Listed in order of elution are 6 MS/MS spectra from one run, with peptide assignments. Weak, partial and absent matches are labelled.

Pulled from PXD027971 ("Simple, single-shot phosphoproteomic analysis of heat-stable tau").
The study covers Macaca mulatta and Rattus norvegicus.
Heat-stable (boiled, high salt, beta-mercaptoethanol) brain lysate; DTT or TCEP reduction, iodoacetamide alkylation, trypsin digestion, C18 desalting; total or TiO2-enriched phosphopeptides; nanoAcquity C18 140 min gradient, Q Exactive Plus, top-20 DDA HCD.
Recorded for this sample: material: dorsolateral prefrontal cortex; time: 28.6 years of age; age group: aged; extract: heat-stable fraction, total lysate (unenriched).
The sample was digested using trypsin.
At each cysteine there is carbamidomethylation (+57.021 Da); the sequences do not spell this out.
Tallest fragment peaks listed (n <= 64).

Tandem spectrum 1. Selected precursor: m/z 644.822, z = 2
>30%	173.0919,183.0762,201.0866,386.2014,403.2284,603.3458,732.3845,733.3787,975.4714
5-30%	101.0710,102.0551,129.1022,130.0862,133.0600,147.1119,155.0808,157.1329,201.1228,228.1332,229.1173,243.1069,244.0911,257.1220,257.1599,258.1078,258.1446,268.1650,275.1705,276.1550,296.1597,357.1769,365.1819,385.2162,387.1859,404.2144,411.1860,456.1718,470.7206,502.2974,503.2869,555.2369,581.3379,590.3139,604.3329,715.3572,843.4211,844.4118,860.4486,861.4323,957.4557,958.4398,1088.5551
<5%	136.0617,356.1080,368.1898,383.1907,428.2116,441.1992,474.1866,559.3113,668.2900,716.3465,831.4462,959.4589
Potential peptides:
#1 EAINQ(+0.98)ETVQQK: 35%
#2 EAINQETVQ(+0.98)QK: 25%
#3 EAIN(+0.98)QETVQQK: 25%
Ion assignments, assuming the first: {"immonium Q": 101.07, "a1": 102.06, "y1-H2O": 129.10, "y1-NH3": 130.09, "y1": 147.11, "a2": 173.09, "b2-H2O": 183.08, "b2": 201.09, "int(TV)": 201.12, "int(IN)": 228.13, "int(NQ(+0.98))": 244.09, "int(QQ)": 257.12, "y2-H2O": 257.16, "y2-NH3": 258.14, "y2": 275.17, "b3-H2O": 296.16, "int(INQ(+0.98))": 357.18, "y3-H2O": 385.22, "y3-NH3": 386.20, "y3": 403.23, "b4-NH3": 411.19, "b4": 428.21, "y4": 502.30, "y5": 603.35, "b6-H2O": 668.29, "y6-NH3": 715.36, "y6": 732.38, "y7-H2O": 843.42, "y7": 861.43, "y8-H2O": 957.46, "y8-NH3": 958.44, "y8": 975.47, "y9": 1088.56}

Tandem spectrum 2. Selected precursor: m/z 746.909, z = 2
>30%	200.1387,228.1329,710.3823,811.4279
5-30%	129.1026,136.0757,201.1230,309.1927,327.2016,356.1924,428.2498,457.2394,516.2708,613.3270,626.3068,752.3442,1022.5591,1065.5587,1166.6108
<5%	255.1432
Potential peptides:
#1 NIVTPR(+0.98)TPPPSQGK: 85%
Modifications: citrullination on R6; Chemical formula: C65H109N19O21; Order taken from the database: N1-I2, P5-R6, P10-K14
Ion assignments: {"y1-H2O": 129.10, "a2": 200.14, "int(VT)": 201.12, "b2": 228.13, "int(PR(+0.98))": 255.14, "b3-H2O": 309.19, "b3": 327.20, "int(TPR(+0.98))": 356.19, "b4": 428.25, "int(TPR(+0.98)T)": 457.24, "y5": 516.27, "y6": 613.33, "y7": 710.38, "y8": 811.43, "y10": 1065.56, "y11": 1166.61}

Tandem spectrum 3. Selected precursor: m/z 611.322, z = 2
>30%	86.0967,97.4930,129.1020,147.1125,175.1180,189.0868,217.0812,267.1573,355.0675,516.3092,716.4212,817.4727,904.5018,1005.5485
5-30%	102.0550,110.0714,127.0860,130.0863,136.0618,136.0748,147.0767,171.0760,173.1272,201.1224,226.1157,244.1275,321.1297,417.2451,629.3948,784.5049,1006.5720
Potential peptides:
#1 SETSTSLVLER: 99%
Modifications: none; Chemical formula: C50H88N14O21; Order taken from the database: S1-E2, L9-E10
Ion assignments: {"immonium L/I": 86.10, "immonium E": 102.06, "int(SL-CO)": 173.13, "y1": 175.12, "a2": 189.09, "int(SL)": 201.12, "b2": 217.08, "y3": 417.25, "y4": 516.31, "y5": 629.39, "y6": 716.42, "y7": 817.47, "y8": 904.50, "y9": 1005.55}

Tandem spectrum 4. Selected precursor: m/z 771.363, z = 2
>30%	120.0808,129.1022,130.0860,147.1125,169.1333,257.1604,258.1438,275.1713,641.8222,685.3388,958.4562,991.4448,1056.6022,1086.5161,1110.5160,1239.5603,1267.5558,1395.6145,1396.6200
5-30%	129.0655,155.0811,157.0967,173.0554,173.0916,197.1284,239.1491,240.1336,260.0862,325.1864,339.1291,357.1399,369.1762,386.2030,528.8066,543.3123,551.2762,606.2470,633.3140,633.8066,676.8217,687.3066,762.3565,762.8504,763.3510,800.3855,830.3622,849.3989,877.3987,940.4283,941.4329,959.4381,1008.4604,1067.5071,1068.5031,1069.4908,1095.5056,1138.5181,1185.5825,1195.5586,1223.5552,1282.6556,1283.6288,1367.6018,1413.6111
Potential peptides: no peptide assigned

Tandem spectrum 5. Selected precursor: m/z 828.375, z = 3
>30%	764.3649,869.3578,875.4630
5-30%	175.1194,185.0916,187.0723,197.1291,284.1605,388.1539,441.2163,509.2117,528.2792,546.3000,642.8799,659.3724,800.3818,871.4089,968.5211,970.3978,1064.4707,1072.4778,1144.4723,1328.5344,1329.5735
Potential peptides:
#1 DALGDSLQAPVSPSSSTSSWCSSR with an M+1 precursor: 90%
Modifications: only the fixed ones; Chemical formula: C101H160N30O41S; Order taken from the database: D1-A2, L3-Q8, P10-S12, P13-S14, S18-W20, C21-S23
Ion assignments: {"y1": 175.12, "b2": 187.07, "int(PVS)": 284.16, "y4": 509.21, "b8": 800.38, "y7": 869.36, "b9": 871.41, "y8": 970.40, "y10": 1144.47, "y12": 1328.53}

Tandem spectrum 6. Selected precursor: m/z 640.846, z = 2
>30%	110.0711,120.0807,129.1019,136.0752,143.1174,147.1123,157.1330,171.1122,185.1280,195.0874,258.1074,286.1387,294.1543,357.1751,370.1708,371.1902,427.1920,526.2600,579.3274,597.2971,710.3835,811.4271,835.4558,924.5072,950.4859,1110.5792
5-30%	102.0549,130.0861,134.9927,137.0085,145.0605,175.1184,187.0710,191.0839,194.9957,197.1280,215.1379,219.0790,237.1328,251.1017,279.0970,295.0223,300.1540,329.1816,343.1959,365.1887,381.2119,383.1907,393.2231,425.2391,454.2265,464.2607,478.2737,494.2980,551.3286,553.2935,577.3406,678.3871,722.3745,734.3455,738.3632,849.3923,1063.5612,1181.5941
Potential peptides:
#1 VADALTLAVGHVD: 99%
Modifications: none; Chemical formula: C56H93N15O19; Order taken from the database: V1-A2, H11-D13
Ion assignments: {"immonium H": 110.07, "a2": 143.12, "b2": 171.11, "int(ADA)": 258.11, "b3": 286.14, "int(VGH)": 294.15, "int(DAL)": 300.15, "a4": 329.18, "b4": 357.18, "int(AVGH)": 365.19, "y3": 370.17, "int(ADAL)": 371.19, "int(VGHV)": 393.22, "y4": 427.19, "y5": 526.26, "b6-H2O": 553.29, "y6": 597.30, "y7": 710.38, "y8": 811.43, "y9": 924.51, "y11": 1110.58}